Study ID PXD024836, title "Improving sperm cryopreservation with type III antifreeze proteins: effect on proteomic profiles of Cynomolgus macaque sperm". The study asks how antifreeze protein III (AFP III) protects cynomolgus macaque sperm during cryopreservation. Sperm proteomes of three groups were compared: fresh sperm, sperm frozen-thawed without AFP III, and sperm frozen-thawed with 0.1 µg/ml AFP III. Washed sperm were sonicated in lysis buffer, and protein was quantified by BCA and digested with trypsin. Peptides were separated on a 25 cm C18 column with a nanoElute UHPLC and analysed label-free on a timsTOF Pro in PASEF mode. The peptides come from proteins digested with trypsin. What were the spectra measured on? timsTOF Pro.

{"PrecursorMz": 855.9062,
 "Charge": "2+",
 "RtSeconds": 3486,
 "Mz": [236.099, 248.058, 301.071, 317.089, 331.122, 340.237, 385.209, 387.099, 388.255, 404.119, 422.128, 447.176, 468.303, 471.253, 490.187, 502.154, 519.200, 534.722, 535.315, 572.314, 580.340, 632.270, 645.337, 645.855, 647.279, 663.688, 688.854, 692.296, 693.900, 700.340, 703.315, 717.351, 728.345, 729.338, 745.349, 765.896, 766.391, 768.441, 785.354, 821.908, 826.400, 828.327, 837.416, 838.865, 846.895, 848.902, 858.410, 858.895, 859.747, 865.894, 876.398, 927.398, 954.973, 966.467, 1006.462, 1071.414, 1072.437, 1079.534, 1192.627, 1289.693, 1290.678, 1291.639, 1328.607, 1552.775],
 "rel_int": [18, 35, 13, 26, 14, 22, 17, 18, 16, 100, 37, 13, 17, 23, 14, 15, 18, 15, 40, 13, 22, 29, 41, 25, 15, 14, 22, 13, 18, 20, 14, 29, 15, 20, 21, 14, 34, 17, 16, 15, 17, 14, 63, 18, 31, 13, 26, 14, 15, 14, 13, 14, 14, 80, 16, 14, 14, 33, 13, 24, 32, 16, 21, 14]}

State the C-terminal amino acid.
K, that is, lysine.

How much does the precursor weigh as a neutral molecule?
1709.798 Da, found by subtracting 1.00728 from the m/z and multiplying the difference by 2.

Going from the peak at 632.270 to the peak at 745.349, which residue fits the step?
Subtraction gives 113.079, which matches the residue mass of leucine or isoleucine (L/I) (113.084).

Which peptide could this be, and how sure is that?
C(+57.02)SSSPLLEAC(+57.02)AFLQK
Estimated confidence: high

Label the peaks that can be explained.
* 404.12 = b4-H2O
* 966.47 = y8
* 837.42 = y7
* 645.34 = y11++
* 535.32 = y4
* 422.13 = b4
* 766.39 = y6
* 1079.53 = y9
* 846.90 = precursor-H2O++
* 717.35 = a7
* 632.27 = b6
* 317.09 = b3-H2O
* 1289.69 = y11
* 688.85 = y12++
* 745.35 = b7
* 388.26 = y3
* 927.40 = b9-H2O
* 1192.63 = y10

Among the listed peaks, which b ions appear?
b4, b6 and b7.

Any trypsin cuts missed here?
Zero.

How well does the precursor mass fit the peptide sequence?
Using the theoretical m/z of 855.9131, one obtains an error of -8.1 ppm.